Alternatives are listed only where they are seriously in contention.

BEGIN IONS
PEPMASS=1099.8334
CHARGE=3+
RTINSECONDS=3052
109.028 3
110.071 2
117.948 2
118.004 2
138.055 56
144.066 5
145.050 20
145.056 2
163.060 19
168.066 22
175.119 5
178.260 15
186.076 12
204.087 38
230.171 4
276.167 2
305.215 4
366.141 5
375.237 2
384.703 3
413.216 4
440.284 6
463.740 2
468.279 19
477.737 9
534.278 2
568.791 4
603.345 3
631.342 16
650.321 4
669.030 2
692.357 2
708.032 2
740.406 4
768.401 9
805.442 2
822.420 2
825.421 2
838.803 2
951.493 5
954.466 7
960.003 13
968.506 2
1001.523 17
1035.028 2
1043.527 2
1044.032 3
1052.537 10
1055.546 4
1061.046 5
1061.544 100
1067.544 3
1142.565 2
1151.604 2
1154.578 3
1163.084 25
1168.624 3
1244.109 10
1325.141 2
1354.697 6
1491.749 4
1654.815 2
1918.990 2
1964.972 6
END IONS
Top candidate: [TMTpro]-YYHGELSYLN[Glycan:HexNAc2Hex6]VTR (prob. 0.90)
Elemental formula: C134[13C]7H218N22[15N]2O65
Monoisotopic mass: 3296.4666 Da
Backbone bonds with an ion: 10 of 12
Fragment matches:
* 110.071 = H immonium
* 138.055 = oxonium HexNAc fragment
* 144.066 = oxonium HexNAc fragment
* 168.066 = oxonium HexNAc-2H2O
* 175.119 = y1
* 186.076 = oxonium HexNAc-H2O
* 204.087 = oxonium HexNAc
* 276.167 = y2
* 305.215 = whole tag
* 366.141 = oxonium HexHexNAc
* 375.237 = y3
* 384.703 = b3^2
* 413.216 = b4^2
* 440.284 = a1
* 468.279 = b1
* 477.737 = b5^2
* 534.278 = b6^2
* 568.791 = b7-H2O^2
* 603.345 = a2
* 631.342 = b2
* 650.321 = b8-H2O^2
* 708.032 = Y1^3
* 740.406 = a3
* 768.401 = b3
* 822.420 = b11^2
* 825.421 = b4
* 954.466 = b5
* 960.003 = Y0^2
* 1061.544 = Y1^2
* 1067.544 = b6
* 1151.604 = y10
* 1154.578 = b7
* 1163.084 = Y2^2
* 1244.109 = Y3^2
* 1325.141 = Y4^2
* 1918.990 = Y0

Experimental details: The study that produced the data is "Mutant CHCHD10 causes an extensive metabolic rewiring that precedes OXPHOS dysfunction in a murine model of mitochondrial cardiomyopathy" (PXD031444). Taxon: Mus musculus. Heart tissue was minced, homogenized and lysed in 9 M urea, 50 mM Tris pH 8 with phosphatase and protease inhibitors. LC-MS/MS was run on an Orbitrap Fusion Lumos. Digested with trypsin. Instrument: Orbitrap Fusion Lumos (fragmentation by HCD).